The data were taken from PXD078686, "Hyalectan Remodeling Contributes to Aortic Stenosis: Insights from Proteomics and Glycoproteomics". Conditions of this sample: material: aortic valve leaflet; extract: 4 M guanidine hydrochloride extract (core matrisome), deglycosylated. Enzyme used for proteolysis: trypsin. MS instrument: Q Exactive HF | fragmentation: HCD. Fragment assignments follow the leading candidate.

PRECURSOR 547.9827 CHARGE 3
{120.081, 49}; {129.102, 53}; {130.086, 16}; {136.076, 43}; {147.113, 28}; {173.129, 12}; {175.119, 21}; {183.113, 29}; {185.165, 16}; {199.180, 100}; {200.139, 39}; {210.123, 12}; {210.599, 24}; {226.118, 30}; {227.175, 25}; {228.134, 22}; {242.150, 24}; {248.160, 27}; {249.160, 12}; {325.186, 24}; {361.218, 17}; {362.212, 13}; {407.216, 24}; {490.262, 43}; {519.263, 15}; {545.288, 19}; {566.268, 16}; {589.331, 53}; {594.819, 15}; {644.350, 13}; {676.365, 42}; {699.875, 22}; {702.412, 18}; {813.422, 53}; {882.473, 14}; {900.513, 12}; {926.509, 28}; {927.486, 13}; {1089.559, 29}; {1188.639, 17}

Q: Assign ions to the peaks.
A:
147.113 → y1+
248.160 → y2+
589.331 → y5+
676.365 → y6+
813.422 → y7+
407.216 → y7++
926.509 → y8+
1089.559 → y9+
545.288 → y9++
1188.639 → y10+
594.819 → y10++
644.350 → y11++
227.175 → b2+
129.102 → y1-H2O+
130.086 → y1-NH3+
699.875 → y12-NH3++
199.180 → a2+
200.139 → int(QV-CO)
228.134 → int(QV)
242.150 → int(LQ)
490.262 → int(QVVY)
136.076 → imm. Y

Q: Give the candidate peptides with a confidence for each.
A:
1. LLQVVYLHSNNITK, 0.99

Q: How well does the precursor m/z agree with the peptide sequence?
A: The mass error is +0.8 ppm, as the calculated m/z is 547.9823.